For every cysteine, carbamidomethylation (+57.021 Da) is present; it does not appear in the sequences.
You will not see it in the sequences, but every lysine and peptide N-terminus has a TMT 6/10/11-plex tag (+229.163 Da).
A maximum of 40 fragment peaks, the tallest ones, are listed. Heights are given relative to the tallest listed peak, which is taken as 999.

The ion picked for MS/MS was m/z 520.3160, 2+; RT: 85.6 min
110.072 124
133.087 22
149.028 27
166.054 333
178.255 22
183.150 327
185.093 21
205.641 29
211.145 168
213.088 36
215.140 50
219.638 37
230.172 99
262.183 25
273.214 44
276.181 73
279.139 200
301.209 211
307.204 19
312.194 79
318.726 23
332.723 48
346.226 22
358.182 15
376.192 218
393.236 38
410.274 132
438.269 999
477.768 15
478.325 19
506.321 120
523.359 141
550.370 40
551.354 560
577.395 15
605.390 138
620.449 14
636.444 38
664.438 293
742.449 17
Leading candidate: AHILPLM[Oxidation]
ID confidence: 0.99
Modifications: oxidation on M7 | Precursor error: +7.3 ppm | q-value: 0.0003 | Source protein: CO dehydrogenase/acetyl-CoA synthase delta subunit, TIM barrel (Dhaf_2796, B8FXA1) | Species: Desulfitobacterium hafniense | Observed mass: 1038.617 Da | Order not shown by the fragments: none
Annotated peaks: imm(H) 110.072 | y1 166.054 | int LP-CO 183.150 | int LP 211.145 | y2-CH4SO 215.140 | tag ion 230.172 | a1 273.214 | y2 279.139 | b1 301.209 | y3-CH4SO 312.194 | b4^2+ 332.723 | y3-H2O 358.182 | y3 376.192 | a2 410.274 | b2 438.269 | a3 523.359 | b3 551.354 | a4 636.444 | b4 664.438

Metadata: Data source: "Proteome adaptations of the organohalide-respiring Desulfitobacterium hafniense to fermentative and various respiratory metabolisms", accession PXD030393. The sample analysed here came from Desulfitobacterium hafniense DCB-2. Conditions of this sample: strain: DCB-2; material: cells; extract: OFF-Gel peptide fraction; fraction: 09. The proteins had been digested by trypsin. Spectra from Orbitrap Fusion Lumos, fragmentation method HCD.